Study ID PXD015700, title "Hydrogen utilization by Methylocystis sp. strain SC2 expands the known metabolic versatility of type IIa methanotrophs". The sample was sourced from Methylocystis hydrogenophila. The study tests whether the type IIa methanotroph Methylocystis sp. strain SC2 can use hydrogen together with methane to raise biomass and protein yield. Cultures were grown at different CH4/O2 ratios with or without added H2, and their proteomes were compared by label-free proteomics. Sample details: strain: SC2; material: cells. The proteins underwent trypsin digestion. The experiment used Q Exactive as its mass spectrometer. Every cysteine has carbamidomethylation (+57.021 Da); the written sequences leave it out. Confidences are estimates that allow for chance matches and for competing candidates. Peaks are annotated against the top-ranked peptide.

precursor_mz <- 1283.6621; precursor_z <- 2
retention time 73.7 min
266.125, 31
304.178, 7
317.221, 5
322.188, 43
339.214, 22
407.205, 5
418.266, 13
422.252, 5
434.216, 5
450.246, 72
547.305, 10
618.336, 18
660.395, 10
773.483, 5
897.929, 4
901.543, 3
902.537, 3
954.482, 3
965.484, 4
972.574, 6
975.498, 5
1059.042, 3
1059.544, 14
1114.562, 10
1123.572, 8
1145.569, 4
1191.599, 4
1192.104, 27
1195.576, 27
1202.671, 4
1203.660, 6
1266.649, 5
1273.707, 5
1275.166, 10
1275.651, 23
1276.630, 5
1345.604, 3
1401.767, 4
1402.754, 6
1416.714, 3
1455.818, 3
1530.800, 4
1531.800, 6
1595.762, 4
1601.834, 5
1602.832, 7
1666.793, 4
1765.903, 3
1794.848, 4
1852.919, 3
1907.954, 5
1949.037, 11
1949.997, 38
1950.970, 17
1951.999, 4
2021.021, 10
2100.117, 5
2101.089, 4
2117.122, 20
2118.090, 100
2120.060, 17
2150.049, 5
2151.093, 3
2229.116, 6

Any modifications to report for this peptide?
The answer is no.

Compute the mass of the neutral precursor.
In daltons, 2565.310, from (m/z − 1.00728) × 2.

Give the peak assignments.
317.221 -> y(3), 418.266 -> y(4), 660.395 -> y(6), 773.483 -> y(7), 901.543 -> y(8), 972.574 -> y(9), 1202.671 -> y(11), 1273.707 -> y(12), 1401.767 -> y(13), 1530.800 -> y(14), 1601.834 -> y(15), 1059.042 -> y(20)²⁺, 1191.599 -> y(22)²⁺, 322.188 -> b(3), 450.246 -> b(4), 547.305 -> b(5), 618.336 -> b(6), 965.484 -> b(9), 1114.562 -> y(21)-NH3²⁺, 304.178 -> b(3)-H2O, 1145.569 -> b(22)-NH3²⁺, 422.252 -> a(4), 1275.166 -> p-NH3²⁺, 434.216 -> internal HQPA, 1531.800 -> y(14) iso1, 1602.832 -> y(15) iso1

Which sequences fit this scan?
AIHQPAPSYAEQATEAQILETGIK
Probability correct: 0.99

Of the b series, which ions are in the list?
b3, b4, b5, b6 and b9.

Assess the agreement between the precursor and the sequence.
m/z (calc) = 1283.6610; error = +0.8 ppm.

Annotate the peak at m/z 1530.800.
The ion at m/z 1530.800 is y(14), corresponding to the last 14 residues (EQATEAQILETGIK), charge 1+.

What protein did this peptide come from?
ATP synthase subunit beta (atpD, A0A9W6GXF4, Methylocystis echinoides), residues 112 to 135 (other genes whose proteins hold it: 1).